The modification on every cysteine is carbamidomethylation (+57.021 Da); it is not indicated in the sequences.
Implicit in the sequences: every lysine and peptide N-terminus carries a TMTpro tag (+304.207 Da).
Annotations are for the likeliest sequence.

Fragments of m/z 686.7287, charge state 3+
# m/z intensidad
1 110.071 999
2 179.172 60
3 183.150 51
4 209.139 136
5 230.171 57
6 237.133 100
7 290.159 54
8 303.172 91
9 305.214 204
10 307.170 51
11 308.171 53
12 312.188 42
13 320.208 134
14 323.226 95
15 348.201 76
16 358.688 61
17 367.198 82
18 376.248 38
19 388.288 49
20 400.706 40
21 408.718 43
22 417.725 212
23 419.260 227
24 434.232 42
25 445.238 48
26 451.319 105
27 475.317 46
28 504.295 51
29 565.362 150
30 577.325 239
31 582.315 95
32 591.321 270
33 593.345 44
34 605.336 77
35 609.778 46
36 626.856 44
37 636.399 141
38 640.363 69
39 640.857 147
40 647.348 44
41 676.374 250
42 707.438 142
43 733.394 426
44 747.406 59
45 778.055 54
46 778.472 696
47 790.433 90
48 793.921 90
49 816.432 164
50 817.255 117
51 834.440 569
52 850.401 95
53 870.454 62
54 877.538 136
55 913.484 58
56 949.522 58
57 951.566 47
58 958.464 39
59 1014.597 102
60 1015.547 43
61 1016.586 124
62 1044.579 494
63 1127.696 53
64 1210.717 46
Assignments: 451.319 = y1 | 565.362 = y2 | 636.399 = y3 | 707.438 = y4 | 778.472 = y5 | 877.538 = y6 | 1014.597 = y7 | 419.260 = b1 | 605.336 = b2 | 733.394 = b3 | 834.440 = b4 | 1044.579 = b6 | 591.321 = b7++ | 640.857 = b8++ | 676.374 = b9++ | 747.406 = b11++ | 816.432 = b4-H2O | 913.484 = b5-H2O | 582.315 = b7-H2O++ | 1016.586 = a6 | 209.139 = int HV-CO | 237.133 = int HV | 308.171 = int HVA | 348.201 = int PLH | 110.071 = H immonium | 305.214 = intact tag
Peptide candidates:
* NWQTPLHVAAANK - confident, 99%
Modified residues: only the fixed ones
Molecular formula: C81[13C]14H150N22[15N]4O24
Matched intensity: 70%
Protein match: Serine/threonine-protein phosphatase 6 regulatory ankyrin repeat subunit B (ANKRD44, Q8N8A2)
Residues: 106-118

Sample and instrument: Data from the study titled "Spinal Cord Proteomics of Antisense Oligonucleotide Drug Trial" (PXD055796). The sample derives from Homo sapiens. Conditions of this sample: run type: fraction series; material: spinal cord tissue; extract: high-pH reversed-phase peptide fraction; fraction: 23. The sample was digested using trypsin. For these measurements the instrument was Orbitrap Astral and fragmentation was done by HCD.